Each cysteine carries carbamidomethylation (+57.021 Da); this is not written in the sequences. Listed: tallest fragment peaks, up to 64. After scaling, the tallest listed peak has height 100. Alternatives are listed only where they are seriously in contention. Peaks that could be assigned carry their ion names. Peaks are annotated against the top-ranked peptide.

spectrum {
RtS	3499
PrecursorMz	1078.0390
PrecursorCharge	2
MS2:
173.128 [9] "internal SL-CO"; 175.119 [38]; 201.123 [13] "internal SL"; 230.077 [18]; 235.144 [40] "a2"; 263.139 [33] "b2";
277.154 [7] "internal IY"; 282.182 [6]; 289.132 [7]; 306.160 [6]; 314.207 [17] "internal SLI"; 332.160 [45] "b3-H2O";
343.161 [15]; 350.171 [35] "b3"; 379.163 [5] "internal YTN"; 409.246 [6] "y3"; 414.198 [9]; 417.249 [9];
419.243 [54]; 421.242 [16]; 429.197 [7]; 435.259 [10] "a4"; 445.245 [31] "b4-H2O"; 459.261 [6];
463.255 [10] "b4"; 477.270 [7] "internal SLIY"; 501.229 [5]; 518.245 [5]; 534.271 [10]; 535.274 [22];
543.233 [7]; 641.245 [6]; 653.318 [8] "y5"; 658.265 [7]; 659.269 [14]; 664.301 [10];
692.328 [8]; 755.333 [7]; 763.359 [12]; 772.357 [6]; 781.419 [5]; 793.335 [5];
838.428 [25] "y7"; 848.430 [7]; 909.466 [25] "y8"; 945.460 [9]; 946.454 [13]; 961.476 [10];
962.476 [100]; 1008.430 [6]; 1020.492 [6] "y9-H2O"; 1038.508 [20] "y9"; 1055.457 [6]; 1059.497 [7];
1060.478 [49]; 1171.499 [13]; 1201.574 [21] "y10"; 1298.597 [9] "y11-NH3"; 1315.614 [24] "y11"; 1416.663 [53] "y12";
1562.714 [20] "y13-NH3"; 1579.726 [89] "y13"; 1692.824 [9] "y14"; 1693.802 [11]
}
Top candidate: YVSLIYTNYEAGKEDYVK
Confidence in the match: very likely
Modifications: none
Molecular formula: C100H147N21O32
Share of listed intensity explained: 51%
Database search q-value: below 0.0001
Precursor neutral mass: 2154.063 Da

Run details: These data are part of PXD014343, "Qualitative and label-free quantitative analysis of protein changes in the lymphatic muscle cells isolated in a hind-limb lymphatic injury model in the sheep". The sample was taken from Ovis aries. Sample details: material: primary lymphatic muscle cells (cultured); medium: DMEM high glucose with 10% fetal bovine serum; pooling: cells pooled from three sheep by leg of origin. Proteins were digested with trypsin. Data acquired on Q Exactive.